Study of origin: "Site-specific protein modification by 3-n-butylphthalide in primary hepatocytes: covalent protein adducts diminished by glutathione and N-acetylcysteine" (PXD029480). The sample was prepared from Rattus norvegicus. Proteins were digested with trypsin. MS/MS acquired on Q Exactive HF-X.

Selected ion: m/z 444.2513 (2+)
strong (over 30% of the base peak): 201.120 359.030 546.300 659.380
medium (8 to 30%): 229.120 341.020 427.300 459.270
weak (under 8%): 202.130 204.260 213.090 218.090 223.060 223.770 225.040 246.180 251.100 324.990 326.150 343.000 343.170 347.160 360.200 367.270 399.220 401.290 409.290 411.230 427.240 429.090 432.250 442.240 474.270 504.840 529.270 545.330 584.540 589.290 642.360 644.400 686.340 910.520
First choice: DIISVGQR, very strong
PTMs: none
Formula: C37H66N12O13
Mass error: +0.9 ppm
Observed mass: 886.488 Da
Cleavage: one end was not made by the enzyme
Marked peaks: 360.200 [y3]; 459.270 [y4]; 546.300 [y5]; 659.380 [y6]; 229.120 [b2]; 343.170 [y3-NH3]; 442.240 [y4-NH3]; 529.270 [y5-NH3]; 642.360 [y6-NH3]; 411.230 [b4-H2O]; 201.120 [a2]